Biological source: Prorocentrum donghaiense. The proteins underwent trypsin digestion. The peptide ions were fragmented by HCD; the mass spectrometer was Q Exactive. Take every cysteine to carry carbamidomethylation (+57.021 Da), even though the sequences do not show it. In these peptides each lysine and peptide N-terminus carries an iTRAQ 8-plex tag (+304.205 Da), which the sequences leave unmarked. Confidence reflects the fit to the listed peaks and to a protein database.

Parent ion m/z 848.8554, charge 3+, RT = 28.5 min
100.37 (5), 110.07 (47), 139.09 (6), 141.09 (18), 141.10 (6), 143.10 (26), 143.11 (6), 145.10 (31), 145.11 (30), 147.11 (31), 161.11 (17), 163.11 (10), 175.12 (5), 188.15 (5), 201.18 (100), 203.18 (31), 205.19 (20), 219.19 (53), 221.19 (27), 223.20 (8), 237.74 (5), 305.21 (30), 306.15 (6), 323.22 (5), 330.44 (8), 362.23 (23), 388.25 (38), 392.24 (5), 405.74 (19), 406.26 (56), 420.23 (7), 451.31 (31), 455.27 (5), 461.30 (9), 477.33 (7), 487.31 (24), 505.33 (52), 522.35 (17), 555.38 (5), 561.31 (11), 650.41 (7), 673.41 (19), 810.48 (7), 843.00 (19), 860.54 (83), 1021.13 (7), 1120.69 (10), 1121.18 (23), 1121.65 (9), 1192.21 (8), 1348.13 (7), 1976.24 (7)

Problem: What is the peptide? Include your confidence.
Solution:
* TVPAHVETLKPLQAK - confident

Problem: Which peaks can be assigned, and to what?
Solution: {"860.54": "y5", "406.26": "b1", "505.33": "b2", "110.07": "immonium H", "451.31": "y1", "305.21": "whole tag", "487.31": "b2-18", "843.00": "b10^2+", "405.74": "b5^2+", "673.41": "b4", "522.35": "y2", "561.31": "b8-18^2+", "477.33": "a2", "650.41": "y3", "810.48": "b5", "306.15": "internal-PAH", "455.27": "b6^2+"}

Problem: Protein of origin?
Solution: EF-hand domain-containing protein (PCOR1329_LOCUS46359, A0ABN9U967, Prorocentrum cordatum), residues 141 to 155.

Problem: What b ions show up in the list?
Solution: b1, b2, b4, b5, b6 and b10.

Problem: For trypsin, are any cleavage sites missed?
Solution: No missed sites.